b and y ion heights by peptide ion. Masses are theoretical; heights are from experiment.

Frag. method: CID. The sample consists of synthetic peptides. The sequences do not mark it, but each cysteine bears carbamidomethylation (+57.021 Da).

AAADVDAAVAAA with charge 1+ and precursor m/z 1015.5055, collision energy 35
> 428.2140 10 "b5"
> 543.2409 10 "b6"
> 614.2780 40 "b7"
> 685.3151 80 "b8"
> 784.3835 170 "b9"
> 855.4207 999 "b10"
> 926.4578 679 "b11"

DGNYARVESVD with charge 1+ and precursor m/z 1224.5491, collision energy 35
> 677.3002 30 "b6"
> 776.3686 10 "b7"
> 905.4112 120 "b8"
> 938.4578 20 "y8"
> 992.4432 40 "b9"
> 1052.5007 20 "y9"
> 1091.5116 220 "b10"
> 1109.5222 999 "y10"

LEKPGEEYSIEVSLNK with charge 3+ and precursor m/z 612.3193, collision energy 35
> 243.1339 90 "b2"
> 261.1557 60 "y2"
> 327.6765 20 "b6^2"
> 345.1951 20 "y6^2"
> 371.2289 70 "b3"
> 374.2398 100 "y3"
> 392.1978 20 "b7^2"
> 401.7371 110 "y7^2"
> 445.2531 60 "y8^2"
> 461.2718 430 "y4"
> 473.7295 100 "b8^2"
> 517.2455 100 "b9^2"
> 525.3031 30 "b5"
> 526.7848 90 "y9^2"
> 560.3402 789 "y5"
> 573.7875 260 "b10^2"
> 591.3060 30 "y10^2"
> 638.3088 230 "b11^2"
> 654.3457 70 "b6"
> 655.8273 20 "y11^2"
> 687.8430 110 "b12^2"
> 689.3828 999 "y6"
> 731.3590 150 "b13^2"
> 732.8644 220 "y13^2"
> 783.3883 110 "b7"
> 787.9011 100 "b14^2"
> 796.9119 599 "y14^2"
> 802.4669 280 "y7"
> 844.9225 230 "b15^2"
> 861.4332 130 "y15^2"
> 889.4989 260 "y8"
> 946.4517 120 "b8"
> 1033.4836 150 "b9"
> 1052.5623 30 "y9"
> 1146.5677 50 "b10"
> 1275.6104 10 "b11"

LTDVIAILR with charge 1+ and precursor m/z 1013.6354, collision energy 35
> 401.2871 40 "y3"
> 429.2344 30 "b4"
> 472.3242 30 "y4"
> 542.3184 20 "b5"
> 585.4083 40 "y5"
> 613.3555 130 "b6"
> 684.4767 999 "y6"
> 726.4396 80 "b7"
> 799.5036 70 "y7"
> 839.5237 20 "b8"
> 900.5513 10 "y8"

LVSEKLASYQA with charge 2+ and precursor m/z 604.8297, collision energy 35
> 213.1598 170 "b2"
> 218.1135 100 "y2"
> 279.1683 30 "b5^2"
> 300.1918 20 "b3"
> 381.1768 70 "y3"
> 414.7449 10 "b8^2"
> 429.2344 50 "b4"
> 455.2375 10 "y8^2"
> 468.2089 300 "y4"
> 496.2766 40 "b9^2"
> 498.7535 100 "y9^2"
> 539.2460 150 "y5"
> 548.2877 60 "y10^2"
> 557.3293 140 "b5"
> 560.3058 999 "b10^2"
> 652.3301 90 "y6"
> 670.4134 90 "b6"
> 741.4505 639 "b7"
> 780.4250 50 "y7"
> 828.4825 130 "b8"
> 909.4677 20 "y8"
> 991.5459 270 "b9"
> 996.4996 529 "y9"

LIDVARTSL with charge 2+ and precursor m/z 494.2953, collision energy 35
> 219.1339 999 "y2"
> 385.2320 166 "b7^2"
> 428.7480 666 "b8^2"
> 437.7533 333 "y8^2"
> 476.2827 749 "y4"
> 769.4567 583 "b7"
> 856.4887 83 "b8"

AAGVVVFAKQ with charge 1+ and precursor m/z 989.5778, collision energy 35
> 299.1714 60 "b4"
> 346.2085 80 "y3"
> 398.2398 250 "b5"
> 493.2769 320 "y4"
> 497.3082 310 "b6"
> 592.3453 260 "y5"
> 644.3766 629 "b7"
> 691.4138 130 "y6"
> 715.4138 999 "b8"
> 790.4822 20 "y7"
> 843.5087 480 "b9"
> 847.5036 180 "y8"
> 918.5407 20 "y9"

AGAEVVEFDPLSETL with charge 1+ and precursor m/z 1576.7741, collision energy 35
> 527.2824 140 "b6"
> 656.3250 210 "b7"
> 659.3610 806 "y6"
> 774.3880 280 "y7"
> 803.3934 368 "b8"
> 918.4203 999 "b9"
> 921.4564 140 "y8"
> 1015.4731 105 "b10"
> 1050.4990 193 "y9"
> 1128.5571 421 "b11"
> 1149.5674 140 "y10"
> 1215.5892 228 "b12"
> 1248.6359 70 "y11"
> 1344.6318 315 "b13"
> 1445.6794 228 "b14"
> 1448.7156 53 "y13"
> 1505.7369 18 "y14"